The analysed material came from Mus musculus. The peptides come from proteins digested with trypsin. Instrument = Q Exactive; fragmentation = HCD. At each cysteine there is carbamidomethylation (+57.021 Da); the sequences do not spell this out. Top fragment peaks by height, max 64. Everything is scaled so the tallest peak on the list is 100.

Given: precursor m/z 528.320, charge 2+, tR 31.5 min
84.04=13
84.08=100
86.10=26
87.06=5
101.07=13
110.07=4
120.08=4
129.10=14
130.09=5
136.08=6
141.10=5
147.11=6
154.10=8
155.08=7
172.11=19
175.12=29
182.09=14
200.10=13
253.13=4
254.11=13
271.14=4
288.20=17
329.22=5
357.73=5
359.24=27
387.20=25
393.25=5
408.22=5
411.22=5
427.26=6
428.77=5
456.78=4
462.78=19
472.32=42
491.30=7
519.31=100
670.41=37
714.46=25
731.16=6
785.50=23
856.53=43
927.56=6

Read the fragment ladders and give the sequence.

Precursor record: m/z 528.320 | charge 2+ | neutral mass 1054.625 Da.

Take water plus a proton (19.018) as the start and read the y series from the C-terminus:
y1 175.12: +156.10 = R
y2 288.20: +113.08 = L/I
y3 359.24: +71.04 = A
y4 472.32: +113.08 = L/I
y 714.46: +242.14 = a mass that would fit E + L/I, or K + N
y 785.50: +71.04 = A
y 856.53: +71.03 = A
y 927.56: +71.03 = A
MH+ exceeds the last y ion by 128.07, corresponding to Q

b series | from N-terminus | start H+ (1.007):
b2 200.10: +199.09 = a mass that would fit A + Q
b3 271.14: +71.04 = A

Result: QAAA[242.14 Da]LALR, incomplete where a mass is shown. Any L could be I.

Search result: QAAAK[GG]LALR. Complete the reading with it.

242.14: K[GG], 242.138 by calculation
Calculated mass 1054.625 Da; observed 1054.625 Da.

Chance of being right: 0.99
Ions assigned:
175.12  y1
288.20  y2
359.24  y3
472.32  y4
714.46  y5
357.73  y5^2
785.50  y6
393.25  y6^2
856.53  y7
428.77  y7^2
927.56  y8
200.10  b2
271.14  b3
182.09  b2-H2O
253.13  b3-H2O
254.11  b3-NH3
101.07  a1
172.11  a2
519.31  p-H2O^2
427.26  int AK[GG]L
84.04  imm(Q-NH3)
86.10  imm(L/I)